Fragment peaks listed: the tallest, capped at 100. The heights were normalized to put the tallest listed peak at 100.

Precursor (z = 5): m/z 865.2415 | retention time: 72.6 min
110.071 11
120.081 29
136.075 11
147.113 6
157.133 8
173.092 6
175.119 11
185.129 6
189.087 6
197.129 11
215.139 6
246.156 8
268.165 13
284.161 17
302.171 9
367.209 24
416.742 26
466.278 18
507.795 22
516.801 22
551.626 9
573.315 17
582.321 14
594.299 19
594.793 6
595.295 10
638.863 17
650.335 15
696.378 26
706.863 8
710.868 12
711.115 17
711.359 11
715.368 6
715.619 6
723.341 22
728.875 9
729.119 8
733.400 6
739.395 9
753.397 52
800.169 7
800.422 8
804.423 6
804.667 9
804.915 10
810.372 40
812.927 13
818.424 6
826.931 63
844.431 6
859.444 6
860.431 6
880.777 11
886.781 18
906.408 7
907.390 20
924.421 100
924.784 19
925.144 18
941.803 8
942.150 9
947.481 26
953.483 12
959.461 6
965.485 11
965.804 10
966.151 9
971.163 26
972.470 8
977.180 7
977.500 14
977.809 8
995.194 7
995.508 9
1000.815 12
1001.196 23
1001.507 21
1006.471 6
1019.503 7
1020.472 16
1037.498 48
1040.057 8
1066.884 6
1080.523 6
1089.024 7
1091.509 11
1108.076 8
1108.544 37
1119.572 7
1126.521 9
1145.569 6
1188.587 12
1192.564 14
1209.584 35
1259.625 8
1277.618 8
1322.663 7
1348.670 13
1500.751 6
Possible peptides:
1. RAALPSHVVTMLDNFPTNLHPMSQLSAAITALNSESNFAR, probability 99%
Mods: none; Molecular formula: C188H301N55O58S2; Calculated mass: 4321.1736 Da; Bond coverage: 22 of 39; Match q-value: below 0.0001; Source protein: Citrate synthase, mitochondrial (Cs, Q9CZU6); Residues: 144-183
Fragment ions: 175.119 [y_1], 246.156 [y_2], 594.299 [y_5], 723.341 [y_6], 810.372 [y_7], 924.421 [y_8], 1037.498 [y_9], 1108.544 [y_10], 1209.584 [y_11], 1322.663 [y_12], 977.809 [y_27(3+)], 367.209 [b_7(2+)], 416.742 [b_8(2+)], 466.278 [b_9(2+)], 516.801 [b_10(2+)], 582.321 [b_11(2+)], 638.863 [b_12(2+)], 696.378 [b_13(2+)], 753.397 [b_14(2+)], 826.931 [b_15(2+)], 551.626 [b_15(3+)], 1108.076 [b_20(2+)], 886.781 [b_24(3+)], 953.483 [b_26(3+)], 1500.751 [b_28(2+)], 906.408 [y_8-H2O], 907.390 [y_8-NH3], 1020.472 [y_9-NH3], 1091.509 [y_10-NH3], 1192.564 [y_11-NH3], 507.795 [b_10-H2O(2+)], 573.315 [b_11-H2O(2+)], 818.424 [b_15-NH3(2+)], 157.133 [AL-CO internal], 173.092 [TA internal], 185.129 [AL internal], 197.129 [IT-H2O internal], 215.139 [IT internal], 110.071 [immonium H], 120.081 [immonium F]

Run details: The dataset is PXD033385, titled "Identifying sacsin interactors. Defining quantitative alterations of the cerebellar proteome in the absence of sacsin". Organisms in this study: Homo sapiens and Mus musculus. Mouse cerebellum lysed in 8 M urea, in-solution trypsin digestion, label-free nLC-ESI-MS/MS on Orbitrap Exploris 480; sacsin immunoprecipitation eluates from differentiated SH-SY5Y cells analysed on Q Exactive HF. Experimental condition: strain: C57BL/6; material: cerebellum; genotype: wild type; extract: whole tissue lysate (8 M urea); method: Orbitrap Exploris 480. Cleaved with trypsin. Peptide fragmentation: HCD.